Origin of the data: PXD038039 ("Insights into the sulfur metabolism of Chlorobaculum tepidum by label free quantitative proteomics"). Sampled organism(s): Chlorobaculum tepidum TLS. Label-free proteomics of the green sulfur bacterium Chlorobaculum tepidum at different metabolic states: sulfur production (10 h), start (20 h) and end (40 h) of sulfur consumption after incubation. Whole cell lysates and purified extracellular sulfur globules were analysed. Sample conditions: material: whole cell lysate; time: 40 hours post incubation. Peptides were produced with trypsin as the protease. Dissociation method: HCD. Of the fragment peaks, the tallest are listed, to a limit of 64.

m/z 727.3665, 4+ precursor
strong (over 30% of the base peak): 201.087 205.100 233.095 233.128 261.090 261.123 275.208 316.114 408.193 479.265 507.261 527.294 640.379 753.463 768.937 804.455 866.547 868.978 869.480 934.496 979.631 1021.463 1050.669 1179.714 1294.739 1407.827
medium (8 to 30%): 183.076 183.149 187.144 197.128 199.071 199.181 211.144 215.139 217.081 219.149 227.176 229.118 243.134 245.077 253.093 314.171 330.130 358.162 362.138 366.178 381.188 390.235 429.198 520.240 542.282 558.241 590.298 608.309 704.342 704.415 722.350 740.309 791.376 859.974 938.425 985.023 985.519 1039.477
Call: PYFVTNSETMEAELDEALILIHDKK
How sure: 0.99
Close rivals: none
PTMs: none
Molecular formula: C130H204N30O43S
Theoretical neutral mass: 2905.4419 Da
Precursor error: -1.7 ppm
Share of listed intensity explained: 93%
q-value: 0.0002
Source protein: Chaperonin GroEL (groEL, Q8KF02)
Protein's organism: Chlorobaculum tepidum
Measured neutral mass: 2905.437 Da
Cleavage: one end was not made by the enzyme
Peak annotations:
ion	m/z
y6	753.463
b3	408.193
y4	527.294
y7	866.547
a2	233.128
b2	261.123
y11	1294.739
y8	979.631
y5	640.379
y2	275.208
b4	507.261
y14(2+)	804.455
y15(2+) isotope	869.480
y9	1050.669
y15(2+)	868.978
int DEA	316.114
int TM-28	205.100
y10	1179.714
b9-18	1021.463
y13(2+)	768.937
a4	479.265
y16(2+)	934.496
y12	1407.827
int EA	201.087
int TM	233.095
int ME	261.090
y17(2+) isotope	985.519
int AELD	429.198
y12(2+)	704.415
b5	608.309
int HD	253.093
y3	390.235
int HDK	381.188
b5-18	590.298
b6	722.350
y15-18(2+)	859.974
int LD	229.118
int EAE	330.130
int SE	217.081
int DE	245.077
int SE-18	199.071
int ETM	362.138
b7-18	791.376
b9	1039.477
int ELD	358.162
int IHD	366.178
y17(2+)	985.023
b6-18	704.342
int EL-28	215.139
int LI-28	199.181
b8	938.425
int LI	227.176
int EL	243.134
int AEL	314.171
int EA-18	183.076